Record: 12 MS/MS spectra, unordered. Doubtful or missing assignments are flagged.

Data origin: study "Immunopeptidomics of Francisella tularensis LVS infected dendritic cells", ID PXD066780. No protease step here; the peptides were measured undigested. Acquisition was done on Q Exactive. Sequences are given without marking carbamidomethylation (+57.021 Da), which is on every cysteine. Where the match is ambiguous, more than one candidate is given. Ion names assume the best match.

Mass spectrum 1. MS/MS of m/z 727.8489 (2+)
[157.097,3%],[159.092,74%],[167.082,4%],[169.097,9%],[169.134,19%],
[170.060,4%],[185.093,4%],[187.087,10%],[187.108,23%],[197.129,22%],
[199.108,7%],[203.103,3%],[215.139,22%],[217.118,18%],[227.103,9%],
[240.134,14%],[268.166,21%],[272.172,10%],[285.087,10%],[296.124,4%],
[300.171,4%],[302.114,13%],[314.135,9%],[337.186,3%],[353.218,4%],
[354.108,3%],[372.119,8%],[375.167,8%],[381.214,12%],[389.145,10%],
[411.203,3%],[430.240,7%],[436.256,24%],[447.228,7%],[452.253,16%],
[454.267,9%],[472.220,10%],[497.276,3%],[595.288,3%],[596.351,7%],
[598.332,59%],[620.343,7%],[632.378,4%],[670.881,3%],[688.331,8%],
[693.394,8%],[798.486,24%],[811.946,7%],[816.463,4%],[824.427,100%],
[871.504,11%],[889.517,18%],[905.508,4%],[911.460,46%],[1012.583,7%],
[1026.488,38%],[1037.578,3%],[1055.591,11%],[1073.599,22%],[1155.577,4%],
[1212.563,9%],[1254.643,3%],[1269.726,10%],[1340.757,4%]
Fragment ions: 272.172: y2 +PR, 430.240: y4 +SA, 598.332: y6 +PA, 824.427: y8 +PE, 911.460: y9 +S, 1026.488: y10 +D, 1212.563: y11 +W, 447.228: y9-H2O²⁺, 411.203: b3-H2O, 215.139: a2, 157.097: internal SP-CO, 167.082: internal SP-H2O, 169.097: internal PA, 185.093: internal SP, 199.108: internal PE-CO, 227.103: internal PE, 296.124: internal SPE-H2O, 300.171: internal LW, 302.114: internal WD, 314.135: internal SPE, 389.145: internal WDS, 159.092: immonium W
Peptide candidates:
1) ELWDSPEPASAPR [99%]
Modified residues: none; Share of listed intensity explained: 52%

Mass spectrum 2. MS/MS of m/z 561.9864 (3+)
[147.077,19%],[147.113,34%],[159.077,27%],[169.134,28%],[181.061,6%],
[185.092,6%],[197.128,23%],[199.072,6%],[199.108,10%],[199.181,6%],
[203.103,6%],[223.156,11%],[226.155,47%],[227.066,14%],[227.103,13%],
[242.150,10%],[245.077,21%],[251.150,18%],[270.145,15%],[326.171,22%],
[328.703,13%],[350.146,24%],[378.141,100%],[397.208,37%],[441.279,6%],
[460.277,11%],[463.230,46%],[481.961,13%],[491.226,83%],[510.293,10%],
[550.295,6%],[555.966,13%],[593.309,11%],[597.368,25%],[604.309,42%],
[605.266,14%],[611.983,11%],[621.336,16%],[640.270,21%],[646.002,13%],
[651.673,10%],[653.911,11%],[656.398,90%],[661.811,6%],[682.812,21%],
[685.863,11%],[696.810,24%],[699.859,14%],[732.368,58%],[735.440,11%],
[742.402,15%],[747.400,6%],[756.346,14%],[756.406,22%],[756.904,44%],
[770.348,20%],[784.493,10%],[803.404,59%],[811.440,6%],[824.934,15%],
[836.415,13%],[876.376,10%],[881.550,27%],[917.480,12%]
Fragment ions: 147.113: y1 +K, 460.277: y4 +EAI, 656.398: y6 +PV, 328.703: y6²⁺, 784.493: y7 +K, 881.550: y8 +P, 441.279: y8²⁺, 597.368: y11²⁺ +IQA, 653.911: y12²⁺ +I, 481.961: y13³⁺ +H, 378.141: b3 +[Gln->pyro-Glu]-QEH, 491.226: b4 +I, 604.309: b5 +I, 732.368: b6 +Q, 803.404: b7 +A, 181.061: b3-NH3²⁺, 350.146: a3, 463.230: a4, 169.134: internal PV-CO, 197.128: internal PV, 223.156: internal HI-CO, 226.155: internal PK, 242.150: internal IQ, 251.150: internal HI, 326.171: internal PVE, 397.208: internal PVEA, 510.293: internal PVEAI
Peptide candidates:
1) [Gln->pyro-Glu]-QEHIIQAPKPVEAIK [99%]
Modified residues: cyclisation to pyroglutamate on the N-terminus; Share of listed intensity explained: 62%

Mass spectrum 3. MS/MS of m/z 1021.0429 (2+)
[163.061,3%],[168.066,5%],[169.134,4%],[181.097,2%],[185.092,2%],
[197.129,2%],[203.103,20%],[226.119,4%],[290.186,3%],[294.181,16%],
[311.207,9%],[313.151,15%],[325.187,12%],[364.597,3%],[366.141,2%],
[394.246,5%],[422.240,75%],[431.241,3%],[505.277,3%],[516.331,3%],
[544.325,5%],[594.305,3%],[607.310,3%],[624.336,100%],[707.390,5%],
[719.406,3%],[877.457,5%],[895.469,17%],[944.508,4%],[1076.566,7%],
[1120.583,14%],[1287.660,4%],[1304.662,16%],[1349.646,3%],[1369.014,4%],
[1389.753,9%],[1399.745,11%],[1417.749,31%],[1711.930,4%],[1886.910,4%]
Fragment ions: 203.103: y2 +PS, 624.336: y6, 544.325: b5, 707.390: b6 +Y, 895.469: b8 +ST, 1120.583: b10 +PQ, 1304.662: b12 +PS, 1417.749: b13 +L, 185.092: y2-H2O, 313.151: y3-H2O, 607.310: y6-NH3, 719.406: y7-H2O, 290.186: b3-H2O, 877.457: b8-H2O, 1399.745: b13-H2O, 516.331: a5, 1389.753: a13, 169.134: internal PV-CO, 197.129: internal PV, 226.119: internal PQ, 294.181: internal PPV, 325.187: internal PVQ, 422.240: internal PPVQ, 431.241: internal PPHV, 594.305: internal PPHVY
Peptide candidates:
1) LPPHVYSTPQPSLPPVQPS [90%]
Modified residues: none; Share of listed intensity explained: 86%

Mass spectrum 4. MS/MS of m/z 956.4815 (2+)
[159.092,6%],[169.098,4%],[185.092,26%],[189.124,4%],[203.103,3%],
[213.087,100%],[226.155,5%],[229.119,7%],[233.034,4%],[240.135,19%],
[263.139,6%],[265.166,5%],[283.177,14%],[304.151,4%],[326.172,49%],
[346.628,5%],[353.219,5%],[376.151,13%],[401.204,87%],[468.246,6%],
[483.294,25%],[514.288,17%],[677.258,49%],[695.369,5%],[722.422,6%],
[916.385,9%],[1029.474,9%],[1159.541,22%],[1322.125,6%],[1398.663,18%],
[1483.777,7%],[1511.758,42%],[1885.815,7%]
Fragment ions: 189.124: y2 +LG, 304.151: y3 +D, 401.204: y4 +P, 514.288: y5 +L, 283.177: b3 +GPK, 483.294: b5 +SI, 695.369: b7 +PD, 1159.541: b10 +YWD, 1398.663: b13 +PAA, 1511.758: b14 +L, 265.166: b3-H2O, 169.098: internal PA, 185.092: internal PD-CO, 213.087: internal PD, 226.155: internal PK, 229.119: internal DL, 240.135: internal PAA, 326.172: internal IPD, 353.219: internal PAAL, 376.151: internal PDY, 677.258: internal PDYWD, 159.092: immonium W
Peptide candidates:
1) GPKSIPDYWDPAALPDLG [90%]
Modified residues: none; Share of listed intensity explained: 89%

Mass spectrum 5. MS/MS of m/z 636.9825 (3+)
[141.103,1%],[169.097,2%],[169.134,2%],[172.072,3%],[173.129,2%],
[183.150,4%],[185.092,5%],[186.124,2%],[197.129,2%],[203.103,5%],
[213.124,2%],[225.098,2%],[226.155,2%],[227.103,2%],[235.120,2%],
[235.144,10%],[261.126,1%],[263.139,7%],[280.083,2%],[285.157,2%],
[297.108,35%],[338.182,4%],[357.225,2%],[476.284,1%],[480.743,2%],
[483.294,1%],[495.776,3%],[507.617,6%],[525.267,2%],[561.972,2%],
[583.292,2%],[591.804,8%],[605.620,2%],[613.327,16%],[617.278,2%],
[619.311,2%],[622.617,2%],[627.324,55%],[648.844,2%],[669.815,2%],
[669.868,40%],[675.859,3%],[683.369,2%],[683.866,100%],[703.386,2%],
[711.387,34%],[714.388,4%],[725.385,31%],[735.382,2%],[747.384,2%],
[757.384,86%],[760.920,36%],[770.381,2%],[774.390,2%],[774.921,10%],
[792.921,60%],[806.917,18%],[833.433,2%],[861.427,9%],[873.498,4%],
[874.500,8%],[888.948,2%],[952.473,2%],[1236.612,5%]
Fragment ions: 297.108: y2 +YD, 357.225: b3 +VTR, 770.381: b6 +SYY, 591.804: b11²⁺, 627.324: b12²⁺ +A, 683.866: b13²⁺ +L, 757.384: b14²⁺ +M[Oxidation], 806.917: b15²⁺ +V, 583.292: b11-NH3²⁺, 1236.612: b12-NH3, 173.129: a2, 235.144: internal VY-CO, 261.126: internal LM[Oxidation], 263.139: internal VY
Peptide candidates:
1) VTRSYYRGAAGALM[Oxidation]VYD [90%]
Modified residues: oxidation on M14; Share of listed intensity explained: 49%

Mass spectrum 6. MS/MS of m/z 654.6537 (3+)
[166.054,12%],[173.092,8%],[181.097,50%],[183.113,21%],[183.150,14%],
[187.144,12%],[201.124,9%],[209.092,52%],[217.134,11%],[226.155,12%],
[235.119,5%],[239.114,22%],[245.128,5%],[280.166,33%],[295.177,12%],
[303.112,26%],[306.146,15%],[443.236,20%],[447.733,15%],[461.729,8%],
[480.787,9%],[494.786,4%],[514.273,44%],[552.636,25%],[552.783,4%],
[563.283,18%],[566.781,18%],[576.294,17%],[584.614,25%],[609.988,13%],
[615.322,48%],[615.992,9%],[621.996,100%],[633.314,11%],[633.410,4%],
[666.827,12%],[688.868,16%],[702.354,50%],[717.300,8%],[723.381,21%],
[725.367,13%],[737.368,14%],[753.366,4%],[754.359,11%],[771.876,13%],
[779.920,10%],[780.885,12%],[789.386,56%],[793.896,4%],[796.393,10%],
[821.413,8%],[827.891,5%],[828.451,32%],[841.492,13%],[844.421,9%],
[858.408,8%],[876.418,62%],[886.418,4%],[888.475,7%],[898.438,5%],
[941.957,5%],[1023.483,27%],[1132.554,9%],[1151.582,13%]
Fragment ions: 166.054: y1 +M[Oxidation], 303.112: y2 +H, 717.300: y6, 754.359: y13²⁺, 827.891: y14²⁺ +F, 876.418: y15²⁺ +P, 584.614: y15³⁺, 898.438: b8, 1132.554: b10 +PH, 566.781: b10²⁺, 737.368: b13²⁺ +INN, 780.885: b14²⁺ +S, 239.114: y2-CH4SO, 844.421: y15-CH4SO²⁺, 771.876: b14-H2O²⁺, 821.413: b15-H2O²⁺, 183.113: a2, 280.166: a3, 633.314: precursor-CH4SO³⁺
Peptide candidates:
1) [Gln->pyro-Glu]-QVPFETRGPHINNSVHM[Oxidation] [90%]
Modified residues: cyclisation to pyroglutamate on the N-terminus and oxidation on M17; Share of listed intensity explained: 27%

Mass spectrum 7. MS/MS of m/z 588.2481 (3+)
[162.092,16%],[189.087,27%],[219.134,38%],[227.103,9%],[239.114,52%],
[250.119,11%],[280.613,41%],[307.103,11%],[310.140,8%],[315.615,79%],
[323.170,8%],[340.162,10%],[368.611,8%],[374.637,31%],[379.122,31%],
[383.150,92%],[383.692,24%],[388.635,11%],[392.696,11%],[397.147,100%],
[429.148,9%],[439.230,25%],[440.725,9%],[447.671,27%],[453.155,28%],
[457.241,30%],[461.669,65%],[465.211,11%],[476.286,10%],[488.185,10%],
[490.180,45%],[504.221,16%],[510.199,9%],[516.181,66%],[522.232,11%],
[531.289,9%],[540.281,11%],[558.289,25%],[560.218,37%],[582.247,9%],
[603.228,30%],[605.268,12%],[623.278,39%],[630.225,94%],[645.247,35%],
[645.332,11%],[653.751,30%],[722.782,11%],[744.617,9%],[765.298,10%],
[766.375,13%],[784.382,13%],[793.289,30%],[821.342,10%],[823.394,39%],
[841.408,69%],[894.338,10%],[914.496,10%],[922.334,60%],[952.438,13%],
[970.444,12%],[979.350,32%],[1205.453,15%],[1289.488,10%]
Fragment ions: 793.289: y8, 922.334: y9 +E, 979.350: y10 +G, 784.382: b9, 841.408: b10 +G, 970.444: b11 +E, 766.375: b9-H2O, 823.394: b10-H2O, 952.438: b11-H2O, 582.247: precursor-H2O³⁺
Peptide candidates:
1) AGEGGVLEAGEEGSAGDEE [60%]

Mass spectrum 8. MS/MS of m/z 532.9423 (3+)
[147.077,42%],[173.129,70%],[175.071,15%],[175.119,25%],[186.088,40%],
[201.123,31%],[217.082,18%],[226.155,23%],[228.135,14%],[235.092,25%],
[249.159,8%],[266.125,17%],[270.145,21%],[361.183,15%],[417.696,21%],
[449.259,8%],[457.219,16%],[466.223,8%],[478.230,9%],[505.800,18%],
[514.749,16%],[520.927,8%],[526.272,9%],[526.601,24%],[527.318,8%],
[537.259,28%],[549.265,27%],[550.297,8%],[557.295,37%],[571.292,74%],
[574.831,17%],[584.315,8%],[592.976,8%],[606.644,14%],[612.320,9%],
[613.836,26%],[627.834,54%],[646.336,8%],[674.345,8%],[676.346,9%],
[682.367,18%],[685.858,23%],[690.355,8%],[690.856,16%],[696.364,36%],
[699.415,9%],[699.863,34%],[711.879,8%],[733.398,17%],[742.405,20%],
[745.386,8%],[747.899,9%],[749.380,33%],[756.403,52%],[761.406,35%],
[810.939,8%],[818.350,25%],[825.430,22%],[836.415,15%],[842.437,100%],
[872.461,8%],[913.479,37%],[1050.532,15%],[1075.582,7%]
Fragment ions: 175.119: y1 +R, 361.183: y3 +AD, 674.345: y6 +ALE, 745.386: y7 +A, 842.437: y8 +P, 913.479: y9 +A, 1050.532: y10 +H, 749.380: y14²⁺, 228.135: b2 +VQ, 676.346: y13-H2O²⁺
Peptide candidates:
1) VQAFTHAPAALEADR [99%]
Modified residues: none; Share of listed intensity explained: 19%

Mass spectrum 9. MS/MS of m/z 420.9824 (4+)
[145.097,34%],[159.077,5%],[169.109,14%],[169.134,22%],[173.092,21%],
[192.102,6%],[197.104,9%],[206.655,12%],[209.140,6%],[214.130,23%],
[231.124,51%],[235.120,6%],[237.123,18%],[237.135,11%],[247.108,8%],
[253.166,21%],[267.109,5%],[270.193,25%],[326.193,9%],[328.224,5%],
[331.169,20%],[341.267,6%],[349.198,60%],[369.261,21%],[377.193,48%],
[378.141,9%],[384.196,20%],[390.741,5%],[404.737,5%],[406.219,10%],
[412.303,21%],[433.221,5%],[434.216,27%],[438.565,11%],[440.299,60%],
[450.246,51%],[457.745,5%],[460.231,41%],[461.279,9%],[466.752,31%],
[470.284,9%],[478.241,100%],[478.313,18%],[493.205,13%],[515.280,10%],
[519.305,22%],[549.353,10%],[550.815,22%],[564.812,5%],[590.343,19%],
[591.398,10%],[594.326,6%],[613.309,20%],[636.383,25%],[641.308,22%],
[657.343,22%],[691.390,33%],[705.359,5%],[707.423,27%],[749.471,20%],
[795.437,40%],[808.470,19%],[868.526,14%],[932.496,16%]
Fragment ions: 868.526: y8, 470.284: y9²⁺ +A, 214.130: b2 +RG, 377.193: b3 +Y, 478.241: b4 +T, 641.308: b5 +Y, 461.279: y9-H2O²⁺, 197.104: b2-NH3, 460.231: b4-H2O, 349.198: a3, 450.246: a4, 613.309: a5, 478.313: internal IKHV
Peptide candidates:
1) RGYTYTASAIKHVIT [90%]
Modified residues: none; Share of listed intensity explained: 33%

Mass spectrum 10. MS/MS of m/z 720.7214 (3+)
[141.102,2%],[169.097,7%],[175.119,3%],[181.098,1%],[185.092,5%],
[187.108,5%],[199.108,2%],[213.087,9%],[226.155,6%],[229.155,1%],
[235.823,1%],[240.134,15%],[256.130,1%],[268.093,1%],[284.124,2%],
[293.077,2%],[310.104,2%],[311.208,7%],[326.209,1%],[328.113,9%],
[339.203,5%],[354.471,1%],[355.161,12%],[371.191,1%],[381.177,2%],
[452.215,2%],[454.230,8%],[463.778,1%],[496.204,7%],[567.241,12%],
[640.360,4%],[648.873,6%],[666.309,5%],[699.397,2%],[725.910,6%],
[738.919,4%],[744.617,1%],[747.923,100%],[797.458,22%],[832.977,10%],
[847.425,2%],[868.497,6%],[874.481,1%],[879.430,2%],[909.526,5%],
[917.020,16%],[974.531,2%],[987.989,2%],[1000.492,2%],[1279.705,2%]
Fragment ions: 175.119: y1 +R, 463.778: y9²⁺, 648.873: y13²⁺, 699.397: y14²⁺ +T, 747.923: y15²⁺ +P, 797.458: y16²⁺ +V, 832.977: y17²⁺ +A, 868.497: y18²⁺ +A, 917.020: y19²⁺ +P, 974.531: y20²⁺ +D, 213.087: b2 +DP, 328.113: b3 +D, 496.204: b5 +PA, 567.241: b6 +A, 666.309: b7 +V, 909.526: y9-NH3, 1279.705: y13-NH3, 640.360: y13-NH3²⁺, 738.919: y15-H2O²⁺, 310.104: b3-H2O, 185.092: a2, 141.102: internal PA-CO, 169.097: internal PA, 181.098: internal PT-H2O, 199.108: internal PT, 240.134: internal PAA, 256.130: internal PSA, 284.124: internal DPA, 339.203: internal PAAV, 355.161: internal DPAA, 371.191: internal TPTA, 381.177: internal PDPA, 452.215: internal PDPAA
Peptide candidates:
1) DPDPAAVPTPTATPSARGAVIR [90%]
Modified residues: none; Share of listed intensity explained: 85%

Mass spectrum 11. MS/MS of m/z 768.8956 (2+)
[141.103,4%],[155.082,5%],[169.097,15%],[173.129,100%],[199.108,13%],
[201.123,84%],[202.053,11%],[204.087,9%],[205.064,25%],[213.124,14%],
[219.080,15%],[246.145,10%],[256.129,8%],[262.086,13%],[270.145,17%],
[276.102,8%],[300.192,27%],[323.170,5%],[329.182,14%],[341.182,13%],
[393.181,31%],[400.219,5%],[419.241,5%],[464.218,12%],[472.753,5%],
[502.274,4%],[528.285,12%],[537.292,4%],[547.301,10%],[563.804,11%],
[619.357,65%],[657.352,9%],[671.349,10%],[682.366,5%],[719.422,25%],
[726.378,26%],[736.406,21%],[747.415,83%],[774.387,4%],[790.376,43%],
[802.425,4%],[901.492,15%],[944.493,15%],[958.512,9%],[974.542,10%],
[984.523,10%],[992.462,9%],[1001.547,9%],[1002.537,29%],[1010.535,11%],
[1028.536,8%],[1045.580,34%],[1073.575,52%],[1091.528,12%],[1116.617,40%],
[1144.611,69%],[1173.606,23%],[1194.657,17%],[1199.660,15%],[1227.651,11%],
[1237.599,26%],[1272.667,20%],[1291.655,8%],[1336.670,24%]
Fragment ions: 246.145: y3 +GGL, 393.181: y4 +M[Oxidation], 464.218: y5 +A, 790.376: y9, 1237.599: y12 +YRQ, 1336.670: y13 +V, 201.123: b2 +TV, 300.192: b3 +V, 619.357: b5 +YR, 747.415: b6 +Q, 901.492: b8 +PG, 1002.537: b9 +T, 1073.575: b10 +A, 537.292: b10²⁺, 1144.611: b11 +A, 1291.655: b12 +M[Oxidation], 329.182: y4-CH4SO, 400.219: y5-CH4SO, 726.378: y9-CH4SO, 1010.535: y11-CH4SO, 1173.606: y12-CH4SO, 1272.667: y13-CH4SO, 984.523: b9-H2O, 528.285: b10-H2O²⁺, 563.804: b11-H2O²⁺, 1227.651: b12-CH4SO, 173.129: a2, 719.422: a6, 974.542: a9, 1045.580: a10, 1116.617: a11, 155.082: internal PG, 205.064: internal M[Oxidation]G, 219.080: internal AM[Oxidation], 256.129: internal PGT, 262.086: internal M[Oxidation]GG, 276.102: internal AM[Oxidation]G, 419.241: internal VYR, 547.301: internal VYRQ
Peptide candidates:
1) TVVYRQPGTAAM[Oxidation]GGL [99%]
Modified residues: oxidation on M12; Share of listed intensity explained: 80%

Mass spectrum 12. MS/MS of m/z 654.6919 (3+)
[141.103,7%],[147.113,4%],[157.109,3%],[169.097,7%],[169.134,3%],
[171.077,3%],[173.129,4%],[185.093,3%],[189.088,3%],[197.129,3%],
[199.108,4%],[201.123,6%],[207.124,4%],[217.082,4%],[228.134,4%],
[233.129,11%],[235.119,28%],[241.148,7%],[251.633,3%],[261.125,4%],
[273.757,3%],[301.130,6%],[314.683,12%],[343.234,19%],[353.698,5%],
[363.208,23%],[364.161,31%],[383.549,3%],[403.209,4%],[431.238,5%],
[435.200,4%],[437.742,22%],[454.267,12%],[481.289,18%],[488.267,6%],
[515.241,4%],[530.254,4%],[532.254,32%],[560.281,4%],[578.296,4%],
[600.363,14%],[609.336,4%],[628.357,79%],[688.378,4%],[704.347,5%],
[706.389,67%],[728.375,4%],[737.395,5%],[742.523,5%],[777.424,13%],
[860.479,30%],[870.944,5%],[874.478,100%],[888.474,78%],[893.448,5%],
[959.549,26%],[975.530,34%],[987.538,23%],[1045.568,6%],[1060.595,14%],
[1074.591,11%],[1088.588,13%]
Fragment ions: 147.113: y1 +K, 343.234: y3 +PV, 609.336: y5 +HE, 706.389: y6 +P, 353.698: y6²⁺, 777.424: y7 +A, 874.478: y8 +P, 437.742: y8²⁺, 975.530: y9 +T, 488.267: y9²⁺, 1074.591: y10 +V, 481.289: b4, 241.148: b4²⁺, 628.357: b5 +F, 314.683: b5²⁺, 363.208: b6²⁺ +P, 888.474: b7 +Y, 987.538: b8 +V, 1088.588: b9 +T, 454.267: y4-H2O, 688.378: y6-H2O, 600.363: a5, 860.479: a7, 959.549: a8, 1060.595: a9, 141.103: internal PA-CO, 169.097: internal PA, 169.134: internal PV-CO, 173.129: internal VT-CO, 197.129: internal PV, 199.108: internal TP, 201.123: internal VT, 207.124: internal PH-CO, 228.134: internal VQ, 233.129: internal PY-CO, 235.119: internal PH, 261.125: internal PY, 364.161: internal PHE, 403.209: internal PAPH, 435.200: internal APHE, 532.254: internal PAPHE, 560.281: internal PHEPV
Peptide candidates:
1) RPVQFPYVTPAPHEPVK [99%]
Modified residues: none; Share of listed intensity explained: 91%